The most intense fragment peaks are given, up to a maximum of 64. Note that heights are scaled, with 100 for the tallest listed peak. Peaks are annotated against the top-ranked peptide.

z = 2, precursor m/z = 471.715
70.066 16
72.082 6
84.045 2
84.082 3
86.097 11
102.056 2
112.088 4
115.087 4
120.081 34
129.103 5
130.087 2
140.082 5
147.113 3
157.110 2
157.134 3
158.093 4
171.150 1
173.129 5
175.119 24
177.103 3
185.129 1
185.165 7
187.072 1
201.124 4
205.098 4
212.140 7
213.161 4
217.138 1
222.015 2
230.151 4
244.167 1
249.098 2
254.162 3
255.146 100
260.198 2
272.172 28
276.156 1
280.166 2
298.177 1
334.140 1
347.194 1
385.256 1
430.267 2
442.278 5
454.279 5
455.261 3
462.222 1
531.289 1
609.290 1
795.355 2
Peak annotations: 147.113 y1 +K, 276.156 y2 +E, 347.194 y3 +A, 462.222 y4 +D, 609.290 y5 +F, 795.355 y7 +GE, 205.098 b2 +FG, 334.140 b3 +E, 129.103 y1-H2O, 130.087 y1-NH3, 177.103 a2, 84.045 imm(E-H2O), 84.082 imm(K-NH3), 102.056 imm(E), 120.081 imm(F)
Peptide matches:
1) FGEFDAEK [secure, 99%]
Mods: none
Elemental formula: C43H59N9O15
Explained intensity: 19%
Bonds covered: 7 of 7
Source protein: Major facilitator superfamily (MFS) profile domain-containing protein (SMACR_03079, A0A8S8ZU08)
Location: 92-99
Stretches of unproven order: none

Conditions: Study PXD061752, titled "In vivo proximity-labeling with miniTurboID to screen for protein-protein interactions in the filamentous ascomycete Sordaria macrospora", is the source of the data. The sample was sourced from Sordaria macrospora. Sample details: material: mycelium, biotin affinity-enriched proteins; medium: Biomalt maize medium. Protein digestion was performed with trypsin. Instrument of acquisition: Q Exactive HF. Fragment m/z values are singly charged equivalents where a charge could be assigned, and as recorded otherwise.